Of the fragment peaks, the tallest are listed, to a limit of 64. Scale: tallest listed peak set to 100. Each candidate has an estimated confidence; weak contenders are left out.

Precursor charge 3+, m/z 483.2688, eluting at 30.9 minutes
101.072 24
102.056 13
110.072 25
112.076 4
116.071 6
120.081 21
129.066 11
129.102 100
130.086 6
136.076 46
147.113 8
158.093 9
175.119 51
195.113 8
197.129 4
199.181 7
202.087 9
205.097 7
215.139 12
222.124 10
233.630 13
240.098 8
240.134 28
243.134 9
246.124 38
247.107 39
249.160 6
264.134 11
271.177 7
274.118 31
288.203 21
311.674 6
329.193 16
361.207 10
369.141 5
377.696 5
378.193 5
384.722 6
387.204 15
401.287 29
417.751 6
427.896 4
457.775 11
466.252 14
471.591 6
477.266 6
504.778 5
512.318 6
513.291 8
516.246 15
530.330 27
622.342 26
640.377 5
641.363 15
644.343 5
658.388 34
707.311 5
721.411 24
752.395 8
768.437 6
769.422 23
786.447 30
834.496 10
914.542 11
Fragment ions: 175.12 [y_1] | 288.20 [y_2] | 401.29 [y_3] | 530.33 [y_4] | 658.39 [y_5] | 786.45 [y_6] | 914.54 [y_7] | 457.78 [y_7++] | 158.09 [y_1-NH3] | 271.18 [y_2-NH3] | 512.32 [y_4-H2O] | 640.38 [y_5-H2O] | 641.36 [y_5-NH3] | 768.44 [y_6-H2O] | 769.42 [y_6-NH3] | 384.72 [y_6-H2O++] | 513.29 [y_8-H2O++] | 274.12 [b_2-H2O] | 387.20 [b_3-H2O] | 516.25 [b_4-H2O] | 644.34 [b_5-H2O] | 101.07 [a_1] | 264.13 [a_2] | 477.27 [parent-H2O+++] | 215.14 [int. LE-CO] | 243.13 [int. LE] | 102.06 [immonium E] | 136.08 [immonium Y]
Rank 1: QYLEKQQELLR [99%]
PTMs: none; Calculated monoisotopic mass: 1446.7831 Da; Mass error: +1.0 ppm; Backbone bonds with an ion: 7 of 10; Species: Homo sapiens; Precursor neutral mass: 1446.785 Da; Residues the ladder does not order: Q1-E4

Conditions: In terms of species, the sample is from Homo sapiens. Sample details: material: peripheral blood mononuclear cells; treatment: untreated control; extract: nuclear proteins; method: Q Exactive LC-MS/MS. Digestion of the proteins employed trypsin. How were the ions fragmented? By HCD.